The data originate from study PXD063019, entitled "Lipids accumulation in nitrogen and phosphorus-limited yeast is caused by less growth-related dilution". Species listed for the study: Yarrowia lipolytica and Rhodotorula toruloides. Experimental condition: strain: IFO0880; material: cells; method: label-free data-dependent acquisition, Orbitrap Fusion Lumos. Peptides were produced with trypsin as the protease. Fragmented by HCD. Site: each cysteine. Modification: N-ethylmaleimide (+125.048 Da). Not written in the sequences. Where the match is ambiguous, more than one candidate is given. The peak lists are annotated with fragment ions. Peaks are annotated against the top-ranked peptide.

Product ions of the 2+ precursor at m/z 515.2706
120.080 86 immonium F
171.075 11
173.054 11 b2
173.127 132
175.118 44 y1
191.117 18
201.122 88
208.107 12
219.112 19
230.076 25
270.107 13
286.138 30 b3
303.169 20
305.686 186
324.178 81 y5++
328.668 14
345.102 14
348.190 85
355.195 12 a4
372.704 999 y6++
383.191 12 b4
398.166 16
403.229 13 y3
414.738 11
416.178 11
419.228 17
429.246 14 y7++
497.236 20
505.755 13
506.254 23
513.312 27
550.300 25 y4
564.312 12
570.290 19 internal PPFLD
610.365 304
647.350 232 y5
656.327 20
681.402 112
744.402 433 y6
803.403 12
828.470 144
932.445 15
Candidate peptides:
#1 GDIPPFLDR | 99%
Modified residues: none; Elemental formula: C47H72N12O14; Calculated monoisotopic mass: 1028.5291 Da; Error: -2.4 ppm; Share of listed intensity explained: 59%; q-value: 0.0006